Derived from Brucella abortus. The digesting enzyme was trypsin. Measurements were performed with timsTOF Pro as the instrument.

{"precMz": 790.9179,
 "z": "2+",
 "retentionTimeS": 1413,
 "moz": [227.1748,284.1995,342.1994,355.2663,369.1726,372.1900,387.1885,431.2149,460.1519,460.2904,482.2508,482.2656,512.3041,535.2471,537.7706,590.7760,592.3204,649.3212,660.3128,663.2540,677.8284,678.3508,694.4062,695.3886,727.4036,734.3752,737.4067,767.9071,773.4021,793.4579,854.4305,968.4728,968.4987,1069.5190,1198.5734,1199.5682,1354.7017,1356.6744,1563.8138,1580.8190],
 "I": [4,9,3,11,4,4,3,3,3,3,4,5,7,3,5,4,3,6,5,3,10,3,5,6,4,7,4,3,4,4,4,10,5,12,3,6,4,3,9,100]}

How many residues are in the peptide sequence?
It has 15 residues.

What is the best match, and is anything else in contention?
IIGVETGGC[Carbamidomethyl]PHTAIR, 0.99

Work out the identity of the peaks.
227.17 (b2+) | 284.20 (b3+) | 387.19 (int. GVET) | 460.29 (y4+) | 512.30 (b5+) | 590.78 (y11-H2O++) | 649.32 (y12++) | 677.83 (y13++) | 694.41 (y6+) | 727.40 (b8+) | 734.38 (y14++) | 854.43 (y7+) | 968.47 (y9+) | 1069.52 (y10+) | 1198.57 (y11+) | 1580.82 (p+)

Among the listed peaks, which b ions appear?
b2, b3, b5 and b8.

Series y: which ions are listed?
y4, y6, y7, y9, y10, y11, y12, y13 and y14.

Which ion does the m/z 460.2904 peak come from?
m/z 460.2904 is due to y4+, that is, the last 4 residues (TAIR), charge 1+.

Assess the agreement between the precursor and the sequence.
Against the calculated m/z of 790.9143, the error is +4.5 ppm.